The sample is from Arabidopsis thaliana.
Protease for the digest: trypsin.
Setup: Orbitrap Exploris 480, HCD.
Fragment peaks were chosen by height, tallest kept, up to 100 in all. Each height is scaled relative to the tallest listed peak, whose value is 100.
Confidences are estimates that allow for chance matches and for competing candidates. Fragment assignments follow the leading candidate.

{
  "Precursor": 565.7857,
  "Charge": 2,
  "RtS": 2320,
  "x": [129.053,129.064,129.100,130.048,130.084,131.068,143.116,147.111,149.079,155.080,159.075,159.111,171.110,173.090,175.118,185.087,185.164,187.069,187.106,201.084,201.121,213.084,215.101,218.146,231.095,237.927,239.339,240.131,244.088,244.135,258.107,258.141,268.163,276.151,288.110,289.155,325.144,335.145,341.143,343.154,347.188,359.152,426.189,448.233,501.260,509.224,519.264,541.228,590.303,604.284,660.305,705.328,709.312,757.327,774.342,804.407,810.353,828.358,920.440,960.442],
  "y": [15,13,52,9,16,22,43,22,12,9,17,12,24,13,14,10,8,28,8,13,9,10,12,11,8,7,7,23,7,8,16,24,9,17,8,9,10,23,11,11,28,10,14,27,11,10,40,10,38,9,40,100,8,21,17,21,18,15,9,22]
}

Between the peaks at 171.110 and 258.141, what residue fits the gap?
The spacing comes out at 87.031. That corresponds to serine (S), residue mass 87.032.

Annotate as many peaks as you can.
y1 175.12
y2 335.15
y5 660.31
y6 774.34
y8 960.44
b2 171.11
b3 258.14
y6-NH3 757.33
b3-H2O 240.13
a2 143.12

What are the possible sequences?
AVSVNPLDC(cam)R [99%]

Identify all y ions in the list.
y1, y2, y5, y6 and y8.